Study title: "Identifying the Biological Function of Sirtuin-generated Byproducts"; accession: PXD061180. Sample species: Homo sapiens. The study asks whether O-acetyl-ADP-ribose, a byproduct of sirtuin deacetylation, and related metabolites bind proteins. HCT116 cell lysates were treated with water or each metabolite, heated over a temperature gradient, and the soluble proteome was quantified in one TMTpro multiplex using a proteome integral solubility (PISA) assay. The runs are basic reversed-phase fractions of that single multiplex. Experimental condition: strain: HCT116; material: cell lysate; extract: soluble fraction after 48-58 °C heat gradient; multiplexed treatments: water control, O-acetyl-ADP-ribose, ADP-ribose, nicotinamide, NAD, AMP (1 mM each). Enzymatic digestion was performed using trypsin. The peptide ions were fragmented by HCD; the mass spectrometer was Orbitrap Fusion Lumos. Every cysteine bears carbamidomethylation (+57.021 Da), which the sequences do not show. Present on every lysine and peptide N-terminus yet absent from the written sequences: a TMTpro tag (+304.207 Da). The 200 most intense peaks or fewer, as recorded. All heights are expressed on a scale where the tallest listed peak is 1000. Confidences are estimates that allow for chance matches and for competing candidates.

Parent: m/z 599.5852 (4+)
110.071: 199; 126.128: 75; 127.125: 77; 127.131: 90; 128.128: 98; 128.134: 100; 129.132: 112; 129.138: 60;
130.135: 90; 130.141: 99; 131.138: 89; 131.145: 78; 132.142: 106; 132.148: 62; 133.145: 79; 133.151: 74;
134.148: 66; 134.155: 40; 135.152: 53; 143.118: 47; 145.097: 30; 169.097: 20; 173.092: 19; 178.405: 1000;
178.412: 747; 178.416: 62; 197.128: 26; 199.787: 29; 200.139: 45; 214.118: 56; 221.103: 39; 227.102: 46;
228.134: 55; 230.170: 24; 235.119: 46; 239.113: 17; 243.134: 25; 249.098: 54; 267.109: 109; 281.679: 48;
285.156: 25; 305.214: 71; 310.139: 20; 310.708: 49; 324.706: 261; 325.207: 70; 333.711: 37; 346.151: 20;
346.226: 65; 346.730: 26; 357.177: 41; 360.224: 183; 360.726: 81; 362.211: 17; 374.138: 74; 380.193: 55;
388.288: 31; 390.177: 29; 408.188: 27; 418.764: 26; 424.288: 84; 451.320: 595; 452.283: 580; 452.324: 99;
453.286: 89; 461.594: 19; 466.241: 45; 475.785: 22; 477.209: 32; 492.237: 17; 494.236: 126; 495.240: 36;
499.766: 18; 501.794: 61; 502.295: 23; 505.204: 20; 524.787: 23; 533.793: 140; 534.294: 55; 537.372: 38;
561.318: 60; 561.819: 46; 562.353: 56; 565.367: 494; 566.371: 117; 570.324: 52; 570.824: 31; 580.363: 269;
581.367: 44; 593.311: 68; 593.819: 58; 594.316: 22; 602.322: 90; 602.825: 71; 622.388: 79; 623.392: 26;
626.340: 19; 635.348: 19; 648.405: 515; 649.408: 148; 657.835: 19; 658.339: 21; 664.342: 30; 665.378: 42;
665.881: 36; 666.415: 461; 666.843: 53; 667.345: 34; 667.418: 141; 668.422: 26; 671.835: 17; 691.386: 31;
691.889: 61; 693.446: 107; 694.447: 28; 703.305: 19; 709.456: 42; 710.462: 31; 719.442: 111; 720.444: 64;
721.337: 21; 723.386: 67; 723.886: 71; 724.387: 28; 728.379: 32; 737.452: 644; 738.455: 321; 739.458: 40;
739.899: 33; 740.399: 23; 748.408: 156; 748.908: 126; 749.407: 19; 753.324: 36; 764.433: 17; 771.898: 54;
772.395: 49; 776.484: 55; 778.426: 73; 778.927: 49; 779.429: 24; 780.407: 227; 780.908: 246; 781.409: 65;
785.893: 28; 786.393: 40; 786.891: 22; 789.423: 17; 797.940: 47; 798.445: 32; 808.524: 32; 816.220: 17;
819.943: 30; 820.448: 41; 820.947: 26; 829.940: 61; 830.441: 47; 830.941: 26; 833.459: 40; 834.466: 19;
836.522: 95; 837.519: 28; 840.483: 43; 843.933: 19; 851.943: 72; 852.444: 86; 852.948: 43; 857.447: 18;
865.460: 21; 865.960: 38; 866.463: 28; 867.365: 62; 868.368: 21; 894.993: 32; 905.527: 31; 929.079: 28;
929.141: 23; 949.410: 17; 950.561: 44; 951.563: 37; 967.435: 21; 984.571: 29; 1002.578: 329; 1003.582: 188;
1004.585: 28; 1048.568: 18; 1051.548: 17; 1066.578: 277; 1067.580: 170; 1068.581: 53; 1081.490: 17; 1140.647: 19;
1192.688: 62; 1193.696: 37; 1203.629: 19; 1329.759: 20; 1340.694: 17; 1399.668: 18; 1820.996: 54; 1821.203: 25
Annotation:
110.071 → immonium H
126.128 → tag reporter
127.125 → tag reporter
127.131 → tag reporter
128.128 → tag reporter
128.134 → tag reporter
129.132 → tag reporter
129.138 → tag reporter
130.135 → tag reporter
130.141 → tag reporter
131.138 → tag reporter
131.145 → tag reporter
132.142 → tag reporter
132.148 → tag reporter
133.145 → tag reporter
133.151 → tag reporter
134.148 → tag reporter
134.155 → tag reporter
135.152 → tag reporter
145.097 → internal TA-CO
173.092 → internal TA
200.139 → internal NL-CO
214.118 → internal VN
227.102 → internal PE
228.134 → internal NL
235.119 → internal HP
239.113 → internal EH-CO
243.134 → internal LE
249.098 → internal EH-H2O
267.109 → internal EH
281.679 → y2-H2O++
285.156 → internal AVN
305.214 → intact tag
357.177 → internal NLE
374.138 → internal PEM(+15.99)
380.193 → internal LEH
424.288 → a1
451.320 → y1
452.283 → b1
452.324 → y1 iso1
453.286 → b1 iso1
494.236 → internal NLEH
495.240 → internal NLEH iso1
501.794 → y6-CH4SO++
502.295 → y6-CH4SO++ iso1
524.787 → y6-H2O++
533.793 → y6++
534.294 → y6++ iso1
537.372 → a2
562.353 → y2-H2O
565.367 → b2
566.371 → b2 iso1
570.324 → y7-CH4SO++
570.824 → y7-CH4SO++ iso1
580.363 → y2
581.367 → y2 iso1
593.311 → y7-H2O++
602.322 → y7++
602.825 → y7++ iso1
648.405 → b3-H2O
649.408 → b3-H2O iso1
657.835 → y8-H2O++
658.339 → y8-H2O++ iso1
665.378 → b9++
665.881 → b9++ iso1
666.415 → b3
666.843 → y8++
667.345 → y8++ iso1
667.418 → b3 iso1
668.422 → b3 iso2
691.386 → y9-CH4SO++
693.446 → y3
694.447 → y3 iso1
709.456 → a4
710.462 → a4 iso1
719.442 → b4-H2O
720.444 → b4-H2O iso1
723.386 → y9++
723.886 → y9++ iso1
724.387 → y9++ iso2
737.452 → b4
738.455 → b4 iso1
739.458 → b4 iso2
748.408 → y10-CH4SO++
748.908 → y10-CH4SO++ iso1
749.407 → y10-CH4SO++ iso2
771.898 → y10-NH3++
772.395 → y10-NH3++ iso1
776.484 → y4-CH4SO
778.426 → b11++
778.927 → b11++ iso1
779.429 → b11++ iso2
780.407 → y10++
780.908 → y10++ iso1
781.409 → y10++ iso2
797.940 → y11-CH4SO++
798.445 → y11-CH4SO++ iso1
808.524 → a5
829.940 → y11++
830.441 → y11++ iso1
830.941 → y11++ iso2
833.459 → y12-CH4SO++
836.522 → b5
837.519 → b5 iso1
840.483 → y4
851.943 → b12++
852.444 → b12++ iso1
852.948 → b12++ iso2
865.460 → y12++
865.960 → y12++ iso1
866.463 → y12++ iso2
905.527 → y5-CH4SO
950.561 → b6
951.563 → b6 iso1
1002.578 → y6-CH4SO
1003.582 → y6-CH4SO iso1
1004.585 → y6-CH4SO iso2
1048.568 → y6-H2O
1066.578 → y6
1067.580 → y6 iso1
1068.581 → y6 iso2
1192.688 → b8
1193.696 → b8 iso1
1203.629 → y7
1329.759 → b9
Peptide call: FLTAVNLEHPEM(+15.99)LEK [99%]
PTMs: oxidation on M12
Chemical formula: C96[13C]14H177N21[15N]4O31S
Error: +0.1 ppm
Explained intensity: 73%
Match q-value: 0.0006
Protein match: Glutathione S-transferase kappa 1 (GSTK1, Q9Y2Q3)
Position in protein: 102-116
Neutral mass: 2394.312 Da
Stretches of unproven order: P10-E11